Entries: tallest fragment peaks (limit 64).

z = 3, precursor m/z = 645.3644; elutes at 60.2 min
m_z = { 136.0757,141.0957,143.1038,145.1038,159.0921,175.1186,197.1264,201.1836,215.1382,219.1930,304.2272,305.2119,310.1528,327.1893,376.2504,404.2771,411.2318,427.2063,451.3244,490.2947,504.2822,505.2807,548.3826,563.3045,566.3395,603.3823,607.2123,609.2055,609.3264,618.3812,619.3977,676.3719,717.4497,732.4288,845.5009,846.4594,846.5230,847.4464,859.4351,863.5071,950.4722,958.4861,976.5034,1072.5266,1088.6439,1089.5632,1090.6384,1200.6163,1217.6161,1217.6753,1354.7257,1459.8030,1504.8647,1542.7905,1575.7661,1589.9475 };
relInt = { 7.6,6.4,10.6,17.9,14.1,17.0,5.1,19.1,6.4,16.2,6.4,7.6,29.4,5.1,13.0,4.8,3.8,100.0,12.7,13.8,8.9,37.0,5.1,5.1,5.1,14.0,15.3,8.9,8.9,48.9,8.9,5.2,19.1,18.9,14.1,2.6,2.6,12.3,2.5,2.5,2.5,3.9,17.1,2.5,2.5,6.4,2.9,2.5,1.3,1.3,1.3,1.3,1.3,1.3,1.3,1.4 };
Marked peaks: y(1) +R (175.1186), y(4) +TTL (490.2947), y(5) +I (603.3823), y(6) +E (732.4288), y(7) +D (847.4464), y(8) +E (976.5034), y(9) +L (1089.5632), y(10) +Q (1217.6161), y(10)^2 (609.3264), b(1) +[+304.2054]-A (376.2504), b(3) +EL (618.3812), b(4) +V (717.4497), b(5) +Q (845.5009), y(8)-H2O (958.4861), y(10)-NH3 (1200.6163), cleaved tag (305.2119)
Matches:
#1 [+304.2054]-AELVQLEDEITTLR - very strong
PTMs: an iTRAQ 8-plex tag on the N-terminus | Error: +2.0 ppm | Share of listed intensity explained: 36% | Bonds covered: 10 of 13 | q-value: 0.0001 | From protein: Tumor protein D53 (TPD52L1, Q16890) | Position in protein: 41-54 | Measured neutral mass: 1933.071 Da | Residues the ladder does not order: E2-L3, T11-L13

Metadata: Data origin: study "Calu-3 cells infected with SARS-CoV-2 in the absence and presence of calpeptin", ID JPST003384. Biological source: Homo sapiens. Cell lysate proteins digested and fractionated (apparently cation exchange, CEX fractions); 85 min LC gradient on a TripleTOF 5600. Sample conditions: strain: Calu-3; material: cells. Proteolysis was carried out with trypsin. Instrument: TripleTOF 5600.